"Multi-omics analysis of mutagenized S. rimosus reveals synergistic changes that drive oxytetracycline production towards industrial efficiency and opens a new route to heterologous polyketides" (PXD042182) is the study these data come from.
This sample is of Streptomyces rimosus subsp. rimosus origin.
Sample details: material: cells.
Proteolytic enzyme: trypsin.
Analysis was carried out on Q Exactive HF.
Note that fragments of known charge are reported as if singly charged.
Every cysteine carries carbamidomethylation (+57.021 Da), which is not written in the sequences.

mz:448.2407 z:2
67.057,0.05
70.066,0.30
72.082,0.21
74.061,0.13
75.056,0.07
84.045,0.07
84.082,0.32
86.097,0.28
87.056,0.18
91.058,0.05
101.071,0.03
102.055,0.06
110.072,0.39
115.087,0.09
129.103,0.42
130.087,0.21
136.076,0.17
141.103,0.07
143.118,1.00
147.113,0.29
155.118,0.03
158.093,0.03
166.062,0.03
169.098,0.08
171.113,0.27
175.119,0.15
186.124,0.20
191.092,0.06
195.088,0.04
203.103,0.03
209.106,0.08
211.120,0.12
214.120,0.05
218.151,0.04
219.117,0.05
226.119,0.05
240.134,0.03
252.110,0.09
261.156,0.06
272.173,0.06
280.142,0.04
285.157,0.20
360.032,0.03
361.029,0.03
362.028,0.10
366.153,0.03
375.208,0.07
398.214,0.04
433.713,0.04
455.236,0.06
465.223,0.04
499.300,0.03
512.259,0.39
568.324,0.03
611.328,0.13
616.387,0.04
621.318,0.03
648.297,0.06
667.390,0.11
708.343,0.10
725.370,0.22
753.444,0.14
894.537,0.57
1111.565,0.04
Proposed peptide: GINVGGHNK
Confidence: 0.99
PTMs: none
Chemical formula: C37H62N14O12
Precursor error: -0.4 ppm
Intensity explained: 61%
Cleavages seen: 7 of 8
Measured neutral mass: 894.467 Da
Ion assignments:
143.118 → a2
129.103 → y1-H2O
512.259 → y5
110.072 → Imm-H
84.082 → Imm-K-NH3
147.113 → y1
86.097 → Imm-L/I
171.113 → b2
725.370 → y7
130.087 → y1-NH3
72.082 → Imm-V
186.124 → int(NV-CO)
285.157 → b3
87.056 → Imm-N
611.328 → y6
708.343 → y7-NH3
252.110 → int(HN)
261.156 → y2
455.236 → y4
214.120 → int(NV)
398.214 → y3
195.088 → int(GH)
366.153 → int(GGHN)